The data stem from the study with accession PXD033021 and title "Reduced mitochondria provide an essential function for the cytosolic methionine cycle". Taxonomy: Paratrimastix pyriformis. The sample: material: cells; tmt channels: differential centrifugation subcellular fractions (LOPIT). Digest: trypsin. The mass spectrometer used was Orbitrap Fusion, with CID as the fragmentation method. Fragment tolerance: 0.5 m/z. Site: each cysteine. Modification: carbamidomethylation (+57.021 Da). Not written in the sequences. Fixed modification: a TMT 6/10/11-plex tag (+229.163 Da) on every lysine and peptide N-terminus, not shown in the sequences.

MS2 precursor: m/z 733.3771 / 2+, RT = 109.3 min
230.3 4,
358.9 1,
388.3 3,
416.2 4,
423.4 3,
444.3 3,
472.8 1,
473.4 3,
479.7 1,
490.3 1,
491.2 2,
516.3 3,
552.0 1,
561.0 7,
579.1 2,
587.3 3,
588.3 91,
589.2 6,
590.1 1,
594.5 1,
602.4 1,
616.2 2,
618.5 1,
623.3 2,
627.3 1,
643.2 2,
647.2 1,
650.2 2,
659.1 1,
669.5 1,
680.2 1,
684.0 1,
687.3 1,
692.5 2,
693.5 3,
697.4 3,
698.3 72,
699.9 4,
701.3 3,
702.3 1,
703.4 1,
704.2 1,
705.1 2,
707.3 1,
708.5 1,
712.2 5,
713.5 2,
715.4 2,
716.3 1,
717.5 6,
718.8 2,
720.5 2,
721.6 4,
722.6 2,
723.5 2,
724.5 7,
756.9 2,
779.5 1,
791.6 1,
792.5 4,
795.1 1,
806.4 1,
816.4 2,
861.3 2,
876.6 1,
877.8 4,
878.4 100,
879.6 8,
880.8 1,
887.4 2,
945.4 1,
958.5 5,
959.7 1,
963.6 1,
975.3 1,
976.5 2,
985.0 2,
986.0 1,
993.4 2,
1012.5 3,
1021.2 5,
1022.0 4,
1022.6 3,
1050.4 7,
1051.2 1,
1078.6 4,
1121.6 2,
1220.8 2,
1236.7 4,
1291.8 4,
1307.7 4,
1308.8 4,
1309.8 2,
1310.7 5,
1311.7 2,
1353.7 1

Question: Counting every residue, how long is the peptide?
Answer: 11 residues in total.

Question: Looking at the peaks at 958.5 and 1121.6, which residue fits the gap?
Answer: Gap 163.1: tyrosine (Y), residue mass 163.1.

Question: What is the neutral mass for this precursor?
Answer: Mass (neutral) 1464.740 Da, computed as (m/z − 1.00728) × 2.

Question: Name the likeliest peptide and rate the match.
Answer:
1. WGDPMAAYVAR	99%

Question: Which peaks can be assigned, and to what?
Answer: a1 388.3, b1 416.2, b3 588.3, b3 isotope 589.2, precursor-H2O(2+) 724.5, b5 816.4, y8 878.4, y8 isotope 879.6, b7 958.5, y10 1050.4, b8 1121.6

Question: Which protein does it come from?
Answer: Pre-mRNA-splicing factor CWC26 (PAPYR_2436, A0ABQ8UUZ6), residues 382 to 392.

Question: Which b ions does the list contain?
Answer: b1, b3, b5, b7 and b8.